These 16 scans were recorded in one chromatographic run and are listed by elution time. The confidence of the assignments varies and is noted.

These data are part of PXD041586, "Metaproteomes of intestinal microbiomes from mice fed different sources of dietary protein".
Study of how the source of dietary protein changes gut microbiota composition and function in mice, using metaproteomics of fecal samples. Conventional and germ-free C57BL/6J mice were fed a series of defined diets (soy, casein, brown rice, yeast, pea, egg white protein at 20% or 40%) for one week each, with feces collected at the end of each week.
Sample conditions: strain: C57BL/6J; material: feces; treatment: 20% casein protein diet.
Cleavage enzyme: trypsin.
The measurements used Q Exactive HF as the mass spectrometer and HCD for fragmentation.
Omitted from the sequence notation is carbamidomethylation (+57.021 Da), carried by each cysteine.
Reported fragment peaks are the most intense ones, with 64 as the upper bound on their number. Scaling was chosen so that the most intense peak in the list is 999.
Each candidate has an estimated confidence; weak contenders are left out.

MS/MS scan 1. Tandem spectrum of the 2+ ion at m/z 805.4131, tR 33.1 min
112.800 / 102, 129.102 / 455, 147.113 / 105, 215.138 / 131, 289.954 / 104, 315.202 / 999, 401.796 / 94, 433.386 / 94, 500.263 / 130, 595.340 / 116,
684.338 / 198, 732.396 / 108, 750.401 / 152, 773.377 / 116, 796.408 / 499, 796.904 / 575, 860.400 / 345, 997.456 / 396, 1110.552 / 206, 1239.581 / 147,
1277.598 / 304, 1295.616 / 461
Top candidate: EIKELHSNTQDPAK (99%)
Modifications: none
Theoretical neutral mass: 1608.8107 Da
Bond coverage: 8 of 13
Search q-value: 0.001
Observed mass: 1608.812 Da
Annotated peaks:
m/z 129.102: y1-H2O
m/z 147.113: y1
m/z 215.138: a2
m/z 315.202: y3
m/z 500.263: b4
m/z 595.340: b5-H2O
m/z 684.338: y12++
m/z 732.396: b6-H2O
m/z 750.401: b6
m/z 773.377: y7
m/z 796.408: p-H2O++
m/z 796.904: p-NH3++
m/z 860.400: y8
m/z 997.456: y9
m/z 1110.552: y10
m/z 1239.581: y11
m/z 1277.598: b11-H2O
m/z 1295.616: b11

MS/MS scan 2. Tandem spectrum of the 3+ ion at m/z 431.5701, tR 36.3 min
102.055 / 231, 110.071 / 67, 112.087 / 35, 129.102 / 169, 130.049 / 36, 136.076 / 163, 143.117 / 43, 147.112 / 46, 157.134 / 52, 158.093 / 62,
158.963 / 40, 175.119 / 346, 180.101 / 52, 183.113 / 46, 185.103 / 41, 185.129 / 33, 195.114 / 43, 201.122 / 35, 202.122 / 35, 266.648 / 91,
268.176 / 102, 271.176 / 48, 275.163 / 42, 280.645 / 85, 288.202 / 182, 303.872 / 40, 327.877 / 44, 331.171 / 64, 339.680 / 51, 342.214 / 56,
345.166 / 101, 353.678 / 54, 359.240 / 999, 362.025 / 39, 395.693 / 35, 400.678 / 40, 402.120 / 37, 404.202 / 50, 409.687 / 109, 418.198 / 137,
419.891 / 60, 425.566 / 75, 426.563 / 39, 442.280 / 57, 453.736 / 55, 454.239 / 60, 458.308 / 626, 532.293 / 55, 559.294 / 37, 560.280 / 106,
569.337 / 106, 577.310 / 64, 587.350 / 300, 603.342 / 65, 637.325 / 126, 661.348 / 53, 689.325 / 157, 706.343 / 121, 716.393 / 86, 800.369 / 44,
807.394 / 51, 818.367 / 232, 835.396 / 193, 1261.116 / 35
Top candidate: KRYEEEVALR (99%)
Modifications: none
Theoretical neutral mass: 1291.6884 Da
Bond coverage: 6 of 9
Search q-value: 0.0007
Observed mass: 1291.688 Da
Annotated peaks:
m/z 102.055: imm. E
m/z 112.087: imm. R-NH3
m/z 136.076: imm. Y
m/z 157.134: int AL-CO
m/z 158.093: y1-NH3
m/z 175.119: y1
m/z 185.129: int AL
m/z 268.176: b2-NH3
m/z 271.176: y2-NH3
m/z 280.645: b4-NH3++
m/z 288.202: y2
m/z 342.214: y3-NH3
m/z 345.166: b5-NH3++
m/z 353.678: b5++
m/z 359.240: y3
m/z 409.687: b6-NH3++
m/z 418.198: b6++
m/z 425.566: p-H2O+++
m/z 458.308: y4
m/z 559.294: b4-H2O
m/z 560.280: b4-NH3
m/z 569.337: y5-H2O
m/z 577.310: b4
m/z 587.350: y5
m/z 689.325: b5-NH3
m/z 716.393: y6
m/z 807.394: a6
m/z 818.367: b6-NH3
m/z 835.396: b6

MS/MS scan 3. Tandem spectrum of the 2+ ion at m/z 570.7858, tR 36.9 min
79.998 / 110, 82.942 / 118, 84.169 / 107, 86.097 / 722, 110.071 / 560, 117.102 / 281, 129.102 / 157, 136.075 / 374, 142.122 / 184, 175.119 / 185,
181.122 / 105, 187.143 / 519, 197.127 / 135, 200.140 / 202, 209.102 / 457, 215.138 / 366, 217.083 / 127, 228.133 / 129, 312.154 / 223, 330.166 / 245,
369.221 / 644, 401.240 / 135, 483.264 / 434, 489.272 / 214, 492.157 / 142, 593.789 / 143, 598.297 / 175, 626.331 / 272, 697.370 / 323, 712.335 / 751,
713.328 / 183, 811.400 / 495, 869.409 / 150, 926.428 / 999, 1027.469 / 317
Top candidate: LTDVNDNPPR (99%)
Modifications: none
Theoretical neutral mass: 1139.5571 Da
Bond coverage: 9 of 9
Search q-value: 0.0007
Observed mass: 1139.557 Da
Annotated peaks:
m/z 86.097: imm. L/I
m/z 175.119: y1
m/z 187.143: a2
m/z 197.127: b2-H2O
m/z 215.138: b2
m/z 217.083: int TD
m/z 312.154: b3-H2O
m/z 330.166: b3
m/z 369.221: y3
m/z 483.264: y4
m/z 598.297: y5
m/z 712.335: y6
m/z 811.400: y7
m/z 869.409: b8
m/z 926.428: y8
m/z 1027.469: y9

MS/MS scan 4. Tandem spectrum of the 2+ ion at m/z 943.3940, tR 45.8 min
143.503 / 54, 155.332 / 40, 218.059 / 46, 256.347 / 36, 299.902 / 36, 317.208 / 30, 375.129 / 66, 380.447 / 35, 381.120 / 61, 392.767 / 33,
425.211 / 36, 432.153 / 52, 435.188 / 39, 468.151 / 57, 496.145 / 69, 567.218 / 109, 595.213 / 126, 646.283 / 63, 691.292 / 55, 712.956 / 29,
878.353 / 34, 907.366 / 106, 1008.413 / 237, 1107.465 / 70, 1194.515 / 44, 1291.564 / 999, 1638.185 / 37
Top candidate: VDCGYPSVTSEQCNNR (99%)
Modifications: only the fixed ones
Theoretical neutral mass: 1884.7731 Da
Bond coverage: 8 of 15
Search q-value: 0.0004
Observed mass: 1884.773 Da
Annotated peaks:
m/z 218.059: int CG
m/z 375.129: b3
m/z 381.120: int CGY
m/z 432.153: b4
m/z 496.145: int DCGY
m/z 567.218: a5
m/z 595.213: b5
m/z 646.283: y11++
m/z 691.292: y5
m/z 907.366: y7
m/z 1008.413: y8
m/z 1107.465: y9
m/z 1194.515: y10
m/z 1291.564: y11

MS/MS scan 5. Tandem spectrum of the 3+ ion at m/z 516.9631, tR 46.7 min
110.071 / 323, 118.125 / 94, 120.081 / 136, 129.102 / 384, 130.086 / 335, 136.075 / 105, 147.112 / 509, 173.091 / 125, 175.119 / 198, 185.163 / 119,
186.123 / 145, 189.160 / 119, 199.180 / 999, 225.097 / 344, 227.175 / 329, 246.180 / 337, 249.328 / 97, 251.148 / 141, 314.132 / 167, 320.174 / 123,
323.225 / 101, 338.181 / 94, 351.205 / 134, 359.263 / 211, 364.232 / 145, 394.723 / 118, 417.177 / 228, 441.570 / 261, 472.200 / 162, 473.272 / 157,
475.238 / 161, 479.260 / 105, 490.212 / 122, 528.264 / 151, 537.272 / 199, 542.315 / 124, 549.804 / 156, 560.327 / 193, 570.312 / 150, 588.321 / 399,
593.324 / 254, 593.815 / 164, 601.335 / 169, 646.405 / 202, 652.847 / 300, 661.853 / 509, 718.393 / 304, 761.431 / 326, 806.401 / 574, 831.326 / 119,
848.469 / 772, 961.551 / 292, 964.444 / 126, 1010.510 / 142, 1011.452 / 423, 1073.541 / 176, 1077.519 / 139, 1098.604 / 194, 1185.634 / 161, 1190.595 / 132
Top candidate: ILHSHISDTSVIVK (95%)
Modifications: none
Theoretical neutral mass: 1547.8671 Da
Bond coverage: 11 of 13
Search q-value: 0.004
Observed mass: 1547.867 Da
Annotated peaks:
m/z 110.071: imm. H
m/z 129.102: y1-H2O
m/z 130.086: y1-NH3
m/z 147.112: y1
m/z 199.180: a2
m/z 225.097: int HS
m/z 227.175: b2
m/z 246.180: y2
m/z 251.148: int LH
m/z 338.181: int LHS
m/z 351.205: b6++
m/z 359.263: y3
m/z 364.232: b3
m/z 394.723: b7++
m/z 441.570: y12+++
m/z 475.238: int LHSH
m/z 537.272: b10-H2O++
m/z 549.804: y10++
m/z 560.327: a5
m/z 570.312: b5-H2O
m/z 588.321: b5
m/z 593.324: y11++
m/z 646.405: y6
m/z 652.847: y12-H2O++
m/z 661.853: y12++
m/z 718.393: y13++
m/z 761.431: y7
m/z 848.469: y8
m/z 961.551: y9
m/z 1073.541: b10-H2O
m/z 1098.604: y10
m/z 1185.634: y11
m/z 1190.595: b11

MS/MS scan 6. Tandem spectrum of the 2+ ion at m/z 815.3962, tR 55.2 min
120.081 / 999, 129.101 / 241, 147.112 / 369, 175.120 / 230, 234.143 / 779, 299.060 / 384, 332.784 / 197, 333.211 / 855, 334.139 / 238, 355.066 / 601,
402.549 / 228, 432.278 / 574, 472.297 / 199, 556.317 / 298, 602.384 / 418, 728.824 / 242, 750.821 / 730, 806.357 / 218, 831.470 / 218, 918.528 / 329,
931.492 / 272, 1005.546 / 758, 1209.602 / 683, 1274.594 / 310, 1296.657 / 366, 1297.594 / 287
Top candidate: ADFSGM(ox)SSTQGLVVSK (99%)
Modifications: oxidation on M6
Theoretical neutral mass: 1628.7716 Da
Bond coverage: 9 of 15
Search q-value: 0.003
Observed mass: 1628.778 Da
Annotated peaks:
m/z 120.081: imm. F
m/z 129.101: y1-H2O
m/z 147.112: y1
m/z 234.143: y2
m/z 333.211: y3
m/z 334.139: b3
m/z 432.278: y4
m/z 602.384: y6
m/z 918.528: y9
m/z 1005.546: y10
m/z 1209.602: y12
m/z 1296.657: y13

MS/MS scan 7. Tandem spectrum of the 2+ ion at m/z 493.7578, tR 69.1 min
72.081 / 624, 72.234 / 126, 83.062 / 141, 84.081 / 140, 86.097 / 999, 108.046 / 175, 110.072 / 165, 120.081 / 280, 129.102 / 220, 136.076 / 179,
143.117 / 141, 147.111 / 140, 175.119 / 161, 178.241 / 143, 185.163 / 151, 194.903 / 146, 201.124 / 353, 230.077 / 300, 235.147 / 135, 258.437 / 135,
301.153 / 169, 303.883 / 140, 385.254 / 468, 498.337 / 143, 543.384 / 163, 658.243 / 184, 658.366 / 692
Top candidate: none found
Observed mass: 985.501 Da

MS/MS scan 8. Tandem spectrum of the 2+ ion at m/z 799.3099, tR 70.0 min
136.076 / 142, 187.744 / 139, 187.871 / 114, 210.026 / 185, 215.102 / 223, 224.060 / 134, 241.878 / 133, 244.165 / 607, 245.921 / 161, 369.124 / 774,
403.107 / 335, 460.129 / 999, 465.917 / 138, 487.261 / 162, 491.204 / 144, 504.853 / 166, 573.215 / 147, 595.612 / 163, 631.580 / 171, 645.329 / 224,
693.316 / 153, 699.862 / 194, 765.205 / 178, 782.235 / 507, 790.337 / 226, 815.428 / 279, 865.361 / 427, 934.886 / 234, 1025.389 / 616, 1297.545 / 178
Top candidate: (pyro)-QMCGLCGDYNGDPK (90%)
Modifications: cyclisation to pyroglutamate on the N-terminus
Theoretical neutral mass: 1596.6007 Da
Bond coverage: 6 of 13
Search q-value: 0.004
Observed mass: 1596.605 Da
Annotated peaks:
m/z 136.076: imm. Y
m/z 244.165: y2
m/z 403.107: b3
m/z 460.129: b4
m/z 573.215: b5
m/z 693.316: y6
m/z 790.337: y7-H2O
m/z 865.361: y8
m/z 1025.389: y9

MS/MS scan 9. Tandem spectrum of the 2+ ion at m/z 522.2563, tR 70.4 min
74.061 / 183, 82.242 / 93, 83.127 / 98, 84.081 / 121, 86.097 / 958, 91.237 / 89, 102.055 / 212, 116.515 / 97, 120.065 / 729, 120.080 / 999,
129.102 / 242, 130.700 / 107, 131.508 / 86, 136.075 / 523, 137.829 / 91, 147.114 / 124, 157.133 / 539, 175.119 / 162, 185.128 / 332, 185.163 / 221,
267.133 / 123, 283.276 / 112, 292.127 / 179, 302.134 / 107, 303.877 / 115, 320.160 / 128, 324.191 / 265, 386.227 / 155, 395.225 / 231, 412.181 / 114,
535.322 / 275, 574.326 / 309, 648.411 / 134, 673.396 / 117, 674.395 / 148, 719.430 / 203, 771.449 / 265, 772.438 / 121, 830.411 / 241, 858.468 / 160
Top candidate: no reliable match
Observed mass: 1042.498 Da

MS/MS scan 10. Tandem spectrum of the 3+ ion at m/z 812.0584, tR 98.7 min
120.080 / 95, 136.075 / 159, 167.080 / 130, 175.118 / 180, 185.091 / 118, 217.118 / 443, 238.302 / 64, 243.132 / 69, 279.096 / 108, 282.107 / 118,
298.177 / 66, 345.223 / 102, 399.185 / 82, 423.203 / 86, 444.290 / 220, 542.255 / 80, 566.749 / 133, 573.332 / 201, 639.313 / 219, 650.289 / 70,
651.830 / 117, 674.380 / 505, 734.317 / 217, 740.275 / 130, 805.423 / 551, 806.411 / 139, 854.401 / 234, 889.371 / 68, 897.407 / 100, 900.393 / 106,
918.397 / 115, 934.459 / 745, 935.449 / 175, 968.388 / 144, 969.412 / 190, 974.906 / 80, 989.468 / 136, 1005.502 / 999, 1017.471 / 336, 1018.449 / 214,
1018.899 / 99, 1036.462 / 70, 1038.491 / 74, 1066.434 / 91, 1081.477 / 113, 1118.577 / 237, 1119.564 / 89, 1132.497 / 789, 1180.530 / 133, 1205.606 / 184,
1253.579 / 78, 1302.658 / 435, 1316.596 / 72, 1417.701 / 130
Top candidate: YDANRNPSVDPSLAEMTEVAVR (99%)
Modifications: none
Theoretical neutral mass: 2433.1594 Da
Bond coverage: 15 of 21
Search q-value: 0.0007
Observed mass: 2433.153 Da
Annotated peaks:
m/z 136.075: imm. Y
m/z 167.080: int PS-H2O
m/z 175.118: y1
m/z 185.091: int PS
m/z 279.096: b2
m/z 345.223: y3
m/z 399.185: int PSVD
m/z 444.290: y4
m/z 566.749: b10++
m/z 573.332: y5
m/z 650.289: b12-NH3++
m/z 651.830: y12++
m/z 674.380: y6
m/z 734.317: b6
m/z 805.423: y7
m/z 900.393: b8-H2O
m/z 918.397: b8
m/z 934.459: y8
m/z 989.468: a9
m/z 1005.502: y9
m/z 1017.471: b9
m/z 1036.462: b19-H2O++
m/z 1118.577: y10
m/z 1132.497: b10
m/z 1205.606: y11
m/z 1302.658: y12
m/z 1316.596: b12
m/z 1417.701: y13

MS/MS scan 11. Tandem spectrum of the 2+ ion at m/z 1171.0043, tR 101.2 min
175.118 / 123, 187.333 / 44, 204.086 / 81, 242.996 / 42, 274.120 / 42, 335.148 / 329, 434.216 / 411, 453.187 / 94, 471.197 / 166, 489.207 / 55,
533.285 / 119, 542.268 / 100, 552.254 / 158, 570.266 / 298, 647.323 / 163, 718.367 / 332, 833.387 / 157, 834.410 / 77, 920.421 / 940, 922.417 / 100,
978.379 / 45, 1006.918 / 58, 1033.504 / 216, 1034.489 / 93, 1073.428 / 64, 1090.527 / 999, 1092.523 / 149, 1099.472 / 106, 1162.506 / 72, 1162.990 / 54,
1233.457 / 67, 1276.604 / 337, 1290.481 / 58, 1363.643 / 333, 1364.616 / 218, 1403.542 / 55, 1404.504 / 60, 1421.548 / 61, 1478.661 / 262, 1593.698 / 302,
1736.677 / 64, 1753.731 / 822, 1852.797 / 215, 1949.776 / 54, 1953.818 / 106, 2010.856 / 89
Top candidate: GSWGTVCDDSWGISDANVVCR (99%)
Modifications: only the fixed ones
Theoretical neutral mass: 2339.9899 Da
Bond coverage: 18 of 20
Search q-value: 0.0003
Observed mass: 2339.994 Da
Annotated peaks:
m/z 175.118: y1
m/z 335.148: y2
m/z 434.216: y3
m/z 471.197: b5-H2O
m/z 489.207: b5
m/z 533.285: y4
m/z 570.266: b6-H2O
m/z 647.323: y5
m/z 718.367: y6
m/z 833.387: y7
m/z 920.421: y8
m/z 1033.504: y9
m/z 1090.527: y10
m/z 1233.457: b11-H2O
m/z 1276.604: y11
m/z 1290.481: b12-H2O
m/z 1363.643: y12
m/z 1478.661: y13
m/z 1593.698: y14
m/z 1736.677: y15-NH3
m/z 1753.731: y15
m/z 1852.797: y16
m/z 1953.818: y17
m/z 2010.856: y18

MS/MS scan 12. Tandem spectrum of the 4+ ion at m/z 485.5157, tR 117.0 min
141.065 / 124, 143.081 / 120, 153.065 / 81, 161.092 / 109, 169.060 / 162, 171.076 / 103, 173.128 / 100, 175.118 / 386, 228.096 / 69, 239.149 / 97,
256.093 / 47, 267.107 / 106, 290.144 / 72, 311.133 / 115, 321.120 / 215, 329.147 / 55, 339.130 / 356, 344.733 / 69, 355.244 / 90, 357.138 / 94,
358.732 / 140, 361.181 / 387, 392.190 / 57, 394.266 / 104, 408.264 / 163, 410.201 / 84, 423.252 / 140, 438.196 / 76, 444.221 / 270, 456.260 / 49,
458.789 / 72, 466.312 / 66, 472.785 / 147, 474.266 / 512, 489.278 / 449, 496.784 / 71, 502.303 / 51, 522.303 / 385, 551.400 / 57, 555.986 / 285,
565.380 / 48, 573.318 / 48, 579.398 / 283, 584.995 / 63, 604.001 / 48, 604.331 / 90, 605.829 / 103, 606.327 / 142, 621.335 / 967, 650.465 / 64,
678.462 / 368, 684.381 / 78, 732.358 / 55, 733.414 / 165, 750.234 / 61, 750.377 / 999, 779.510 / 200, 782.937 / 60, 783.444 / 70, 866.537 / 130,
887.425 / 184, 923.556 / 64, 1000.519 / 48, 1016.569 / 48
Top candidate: EGSTVVRPLLHEFLADR (99%)
Modifications: none
Theoretical neutral mass: 1938.0323 Da
Bond coverage: 15 of 16
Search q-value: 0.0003
Observed mass: 1938.034 Da
Annotated peaks:
m/z 169.060: b2-H2O
m/z 175.118: y1
m/z 256.093: b3-H2O
m/z 267.107: int HE
m/z 290.144: y2
m/z 355.244: int VVR
m/z 357.138: b4-H2O
m/z 361.181: y3
m/z 444.221: y7++
m/z 456.260: y11+++
m/z 466.312: int VRPL
m/z 474.266: y4
m/z 489.278: y12+++
m/z 522.303: y13+++
m/z 555.986: y14+++
m/z 584.995: y15+++
m/z 604.001: y16+++
m/z 604.331: y16+++ iso1
m/z 605.829: y10++
m/z 606.327: y10++ iso1
m/z 621.335: y5
m/z 732.358: y6-H2O
m/z 733.414: y12++
m/z 750.377: y6
m/z 887.425: y7
m/z 1000.519: y8

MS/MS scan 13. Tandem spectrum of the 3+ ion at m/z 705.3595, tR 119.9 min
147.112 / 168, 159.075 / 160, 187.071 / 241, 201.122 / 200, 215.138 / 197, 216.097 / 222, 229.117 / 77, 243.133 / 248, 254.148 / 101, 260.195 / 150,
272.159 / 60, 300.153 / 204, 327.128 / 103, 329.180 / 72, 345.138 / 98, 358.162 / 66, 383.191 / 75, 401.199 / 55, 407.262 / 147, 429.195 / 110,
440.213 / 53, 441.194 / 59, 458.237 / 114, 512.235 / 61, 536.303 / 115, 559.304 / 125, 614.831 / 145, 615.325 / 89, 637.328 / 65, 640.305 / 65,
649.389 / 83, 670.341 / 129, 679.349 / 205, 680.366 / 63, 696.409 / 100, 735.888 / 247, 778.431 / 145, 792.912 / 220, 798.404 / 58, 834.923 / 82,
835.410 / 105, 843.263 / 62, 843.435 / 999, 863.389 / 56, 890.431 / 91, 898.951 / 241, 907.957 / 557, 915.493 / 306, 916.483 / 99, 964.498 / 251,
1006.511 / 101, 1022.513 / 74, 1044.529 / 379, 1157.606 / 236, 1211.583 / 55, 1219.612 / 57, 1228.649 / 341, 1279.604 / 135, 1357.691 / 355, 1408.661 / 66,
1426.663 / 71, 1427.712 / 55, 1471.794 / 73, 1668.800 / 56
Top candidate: ADLETNLEALEHEIEFLK (99%)
Modifications: none
Theoretical neutral mass: 2113.0579 Da
Bond coverage: 16 of 17
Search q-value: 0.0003
Observed mass: 2113.057 Da
Annotated peaks:
m/z 147.112: y1
m/z 159.075: a2
m/z 187.071: b2
m/z 201.122: int DL-CO
m/z 215.138: int LE-CO
m/z 216.097: int TN
m/z 229.117: int DL
m/z 243.133: int LE
m/z 260.195: y2
m/z 272.159: a3
m/z 300.153: b3
m/z 327.128: int ETN-H2O
m/z 329.180: int TNL
m/z 345.138: int ETN
m/z 401.199: a4
m/z 407.262: y3
m/z 429.195: b4
m/z 512.235: b5-H2O
m/z 536.303: y4
m/z 614.831: y10++
m/z 649.389: y5
m/z 670.341: y11-H2O++
m/z 679.349: y11++
m/z 735.888: y12++
m/z 778.431: y6
m/z 792.912: y13++
m/z 834.923: y14-NH3++
m/z 843.435: y14++
m/z 898.951: y15-H2O++
m/z 907.957: y15++
m/z 915.493: y7
m/z 964.498: y16++
m/z 1044.529: y8
m/z 1157.606: y9
m/z 1228.649: y10
m/z 1357.691: y11

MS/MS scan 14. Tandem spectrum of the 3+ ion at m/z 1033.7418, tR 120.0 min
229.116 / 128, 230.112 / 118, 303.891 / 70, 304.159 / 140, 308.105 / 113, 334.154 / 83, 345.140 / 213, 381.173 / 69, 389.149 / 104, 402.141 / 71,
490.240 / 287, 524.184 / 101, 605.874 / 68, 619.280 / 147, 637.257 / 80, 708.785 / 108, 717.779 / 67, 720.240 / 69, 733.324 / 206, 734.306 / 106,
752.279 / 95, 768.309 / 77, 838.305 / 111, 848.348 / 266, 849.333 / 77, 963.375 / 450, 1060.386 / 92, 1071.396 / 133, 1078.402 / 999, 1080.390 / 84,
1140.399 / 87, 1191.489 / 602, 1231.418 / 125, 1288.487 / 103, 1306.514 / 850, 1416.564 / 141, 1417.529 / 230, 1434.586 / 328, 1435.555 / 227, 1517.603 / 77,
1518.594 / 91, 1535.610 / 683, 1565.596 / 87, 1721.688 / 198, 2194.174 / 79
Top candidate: IDCTFDDGFCFWTQDLDDDNEWER (99%)
Modifications: only the fixed ones
Theoretical neutral mass: 3098.1971 Da
Bond coverage: 18 of 23
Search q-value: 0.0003
Observed mass: 3098.204 Da
Annotated peaks:
m/z 229.116: b2
m/z 230.112: int TQ
m/z 304.159: y2
m/z 308.105: int FC
m/z 334.154: int FW
m/z 345.140: int TQD
m/z 389.149: b3
m/z 490.240: y3
m/z 619.280: y4
m/z 637.257: b5
m/z 708.785: y11-H2O++
m/z 717.779: y11++
m/z 733.324: y5
m/z 752.279: b6
m/z 768.309: y12++
m/z 848.348: y6
m/z 963.375: y7
m/z 1060.386: y8-H2O
m/z 1071.396: b9
m/z 1078.402: y8
m/z 1191.489: y9
m/z 1231.418: b10
m/z 1288.487: y10-H2O
m/z 1306.514: y10
m/z 1416.564: y11-H2O
m/z 1417.529: y11-NH3
m/z 1434.586: y11
m/z 1517.603: y12-H2O
m/z 1518.594: y12-NH3
m/z 1535.610: y12
m/z 1721.688: y13

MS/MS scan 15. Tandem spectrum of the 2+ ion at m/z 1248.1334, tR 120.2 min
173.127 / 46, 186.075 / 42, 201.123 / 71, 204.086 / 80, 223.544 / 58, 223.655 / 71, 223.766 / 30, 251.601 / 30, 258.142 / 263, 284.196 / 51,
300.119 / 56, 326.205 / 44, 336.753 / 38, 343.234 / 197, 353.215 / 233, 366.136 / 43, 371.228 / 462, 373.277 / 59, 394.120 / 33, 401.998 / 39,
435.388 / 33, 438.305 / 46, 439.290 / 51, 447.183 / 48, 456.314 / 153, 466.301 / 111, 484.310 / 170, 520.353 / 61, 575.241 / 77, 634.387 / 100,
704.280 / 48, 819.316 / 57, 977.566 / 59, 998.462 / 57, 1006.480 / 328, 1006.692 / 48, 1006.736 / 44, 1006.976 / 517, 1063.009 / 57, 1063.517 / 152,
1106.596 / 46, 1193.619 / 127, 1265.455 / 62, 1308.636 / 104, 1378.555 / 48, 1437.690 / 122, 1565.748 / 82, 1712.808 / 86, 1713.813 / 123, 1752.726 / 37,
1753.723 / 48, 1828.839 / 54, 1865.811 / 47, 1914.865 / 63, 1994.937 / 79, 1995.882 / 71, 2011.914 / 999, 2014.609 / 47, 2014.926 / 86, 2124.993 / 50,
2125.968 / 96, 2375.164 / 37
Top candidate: SIGLLPSDFQEDSETEINFLLK (99%)
Modifications: none
Theoretical neutral mass: 2494.2479 Da
Bond coverage: 15 of 21
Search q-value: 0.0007
Observed mass: 2494.252 Da
Annotated peaks:
m/z 173.127: a2
m/z 201.123: b2
m/z 258.142: b3
m/z 284.196: int IGL
m/z 353.215: b4-H2O
m/z 371.228: b4
m/z 373.277: y3
m/z 447.183: int PSDF
m/z 456.314: a5
m/z 466.301: b5-H2O
m/z 484.310: b5
m/z 520.353: y4
m/z 575.241: int PSDFQ
m/z 634.387: y5
m/z 704.280: int PSDFQE
m/z 977.566: y8
m/z 1006.480: y17++
m/z 1006.976: y17++ iso1
m/z 1063.009: y18++
m/z 1106.596: y9
m/z 1193.619: y10
m/z 1308.636: y11
m/z 1437.690: y12
m/z 1565.748: y13
m/z 1712.808: y14
m/z 1713.813: y14 iso1
m/z 1914.865: y16
m/z 1994.937: y17-NH3
m/z 2011.914: y17
m/z 2124.993: y18

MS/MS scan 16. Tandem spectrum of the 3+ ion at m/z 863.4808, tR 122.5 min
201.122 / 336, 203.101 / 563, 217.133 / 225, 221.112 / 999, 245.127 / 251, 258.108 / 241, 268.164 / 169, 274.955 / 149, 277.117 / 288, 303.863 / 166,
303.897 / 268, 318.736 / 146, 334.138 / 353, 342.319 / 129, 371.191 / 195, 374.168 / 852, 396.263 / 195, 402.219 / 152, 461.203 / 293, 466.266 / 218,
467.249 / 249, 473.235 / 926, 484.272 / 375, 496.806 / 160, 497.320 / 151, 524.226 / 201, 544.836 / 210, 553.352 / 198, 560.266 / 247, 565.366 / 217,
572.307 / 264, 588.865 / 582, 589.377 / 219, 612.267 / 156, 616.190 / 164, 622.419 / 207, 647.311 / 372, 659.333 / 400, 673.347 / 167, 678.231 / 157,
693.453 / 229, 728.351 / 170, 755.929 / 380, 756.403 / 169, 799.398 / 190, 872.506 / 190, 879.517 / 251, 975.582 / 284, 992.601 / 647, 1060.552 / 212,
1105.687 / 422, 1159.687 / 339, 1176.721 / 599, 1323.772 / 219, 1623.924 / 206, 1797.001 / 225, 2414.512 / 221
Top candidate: QELLKPAVILAFEGISSPFEVVTT (90%)
Modifications: none
Theoretical neutral mass: 2587.4149 Da
Bond coverage: 10 of 23
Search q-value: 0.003
Observed mass: 2587.421 Da
Annotated peaks:
m/z 201.122: int IS
m/z 203.101: y2-H2O
m/z 217.133: int PF-CO
m/z 221.112: y2
m/z 245.127: int PF
m/z 258.108: b2
m/z 268.164: int PAV
m/z 277.117: int FE
m/z 334.138: int FEG
m/z 371.191: b3
m/z 374.168: int PFE
m/z 466.266: b4-H2O
m/z 467.249: b4-NH3
m/z 473.235: int PFEV
m/z 484.272: b4
m/z 496.806: b9++
m/z 544.836: b10-NH3++
m/z 553.352: b10++
m/z 565.366: int PAVILA
m/z 588.865: b11++
m/z 673.347: int PFEVVT
m/z 879.517: b8
m/z 975.582: b9-NH3
m/z 992.601: b9
m/z 1105.687: b10
m/z 1159.687: b11-NH3
m/z 1176.721: b11
m/z 1323.772: b12
m/z 1797.001: b17